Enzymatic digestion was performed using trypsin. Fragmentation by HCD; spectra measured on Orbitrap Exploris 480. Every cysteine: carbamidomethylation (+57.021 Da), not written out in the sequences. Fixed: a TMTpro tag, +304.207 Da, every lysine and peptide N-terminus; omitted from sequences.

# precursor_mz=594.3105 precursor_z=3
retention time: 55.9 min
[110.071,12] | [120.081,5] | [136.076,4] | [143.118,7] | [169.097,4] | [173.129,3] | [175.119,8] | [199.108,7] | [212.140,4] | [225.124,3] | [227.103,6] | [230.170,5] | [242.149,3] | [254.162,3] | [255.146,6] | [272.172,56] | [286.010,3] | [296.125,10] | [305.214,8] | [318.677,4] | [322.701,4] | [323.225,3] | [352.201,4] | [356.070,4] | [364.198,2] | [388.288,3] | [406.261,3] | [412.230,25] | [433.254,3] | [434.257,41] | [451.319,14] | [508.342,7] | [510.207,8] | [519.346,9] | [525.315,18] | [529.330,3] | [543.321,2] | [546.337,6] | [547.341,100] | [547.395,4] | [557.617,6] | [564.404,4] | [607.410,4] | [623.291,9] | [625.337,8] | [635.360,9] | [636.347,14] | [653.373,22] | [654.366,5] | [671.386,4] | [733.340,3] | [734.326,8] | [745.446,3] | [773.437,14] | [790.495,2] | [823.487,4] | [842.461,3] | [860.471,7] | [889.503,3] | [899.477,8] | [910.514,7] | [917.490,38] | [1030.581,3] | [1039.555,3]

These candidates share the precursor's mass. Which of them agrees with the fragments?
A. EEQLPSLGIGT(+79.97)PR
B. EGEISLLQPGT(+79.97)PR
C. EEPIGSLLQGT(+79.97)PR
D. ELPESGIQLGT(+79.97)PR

Answer D: ELPESGIQLGT(+79.97)PR.

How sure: near certain, 99%
Assigned peaks:
547.34 b2
272.17 y2
434.26 b1
917.49 b6
412.23 y4-H3PO4
653.37 y6-H3PO4
525.32 y5-H3PO4
773.44 b4
623.29 y5
519.35 a2
899.48 b6-H2O
175.12 y1
305.21 cleaved tag
510.21 y4
734.33 y6-NH3
860.47 b5
910.51 y9-H3PO4
199.11 internal-PE-CO
227.10 internal-PE
255.15 y2-NH3
823.49 y8-H3PO4
529.33 b2-H2O
745.45 a4
406.26 a1
842.46 b5-H2O
1030.58 b7
1039.56 y10-H3PO4
242.15 internal-IQ
254.16 y2-H2O
733.34 y6-H2O